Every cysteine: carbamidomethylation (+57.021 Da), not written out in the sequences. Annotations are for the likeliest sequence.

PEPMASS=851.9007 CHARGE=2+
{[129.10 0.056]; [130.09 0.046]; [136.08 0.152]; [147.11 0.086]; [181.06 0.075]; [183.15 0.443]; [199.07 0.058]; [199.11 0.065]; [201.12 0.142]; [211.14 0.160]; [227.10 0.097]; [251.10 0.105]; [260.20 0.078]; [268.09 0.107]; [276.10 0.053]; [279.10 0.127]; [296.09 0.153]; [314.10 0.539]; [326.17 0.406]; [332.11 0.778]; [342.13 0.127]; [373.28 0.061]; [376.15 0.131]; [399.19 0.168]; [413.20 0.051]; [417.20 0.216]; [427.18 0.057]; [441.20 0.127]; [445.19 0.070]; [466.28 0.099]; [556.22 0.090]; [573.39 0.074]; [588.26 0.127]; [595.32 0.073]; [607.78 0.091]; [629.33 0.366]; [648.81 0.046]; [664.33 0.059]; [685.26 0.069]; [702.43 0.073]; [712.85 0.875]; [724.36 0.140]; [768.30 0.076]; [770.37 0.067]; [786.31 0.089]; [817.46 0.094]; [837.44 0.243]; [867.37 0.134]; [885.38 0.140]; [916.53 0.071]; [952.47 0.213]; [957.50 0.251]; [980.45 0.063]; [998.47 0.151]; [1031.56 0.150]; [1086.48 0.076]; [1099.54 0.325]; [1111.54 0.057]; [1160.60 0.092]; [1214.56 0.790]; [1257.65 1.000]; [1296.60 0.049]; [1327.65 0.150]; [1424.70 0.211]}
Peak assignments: 147.11 -> y1 +K, 466.28 -> y3 +YR, 595.32 -> y4 +E, 724.36 -> y5 +E, 837.44 -> y6 +L, 952.47 -> y7 +D, 1099.54 -> y8 +F, 1214.56 -> y9 +D, 607.78 -> y9^2+, 1327.65 -> y10 +I, 664.33 -> y10^2+, 1424.70 -> y11 +P, 712.85 -> y11^2+, 770.37 -> y12^2+ +D, 279.10 -> b2 +YD, 376.15 -> b3 +P, 129.10 -> y1-18, 130.09 -> y1-17, 251.10 -> a2, 326.17 -> int. DPI, 441.20 -> int. DPID, 588.26 -> int. PIDFD, 136.08 -> Imm-Y
Assignment: YDPIDFDLEEYRK (confidence 99%)
Precursor mass error: -1.0 ppm
Intensity explained: 41%
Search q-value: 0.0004
Protein match: Cytosolic non-specific dipeptidase-like isoform X1 (LOC116307316, A0A6P8J1E9)
Precursor neutral mass: 1701.787 Da
Cleavage: one end was not made by the enzyme

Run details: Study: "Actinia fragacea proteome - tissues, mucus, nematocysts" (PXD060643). Material from Actinia fragacea was analysed. Sample conditions: extract: SDT buffer protein extract, trypsin digest. For digestion, trypsin was used. Note that the instrument was Q Exactive HF.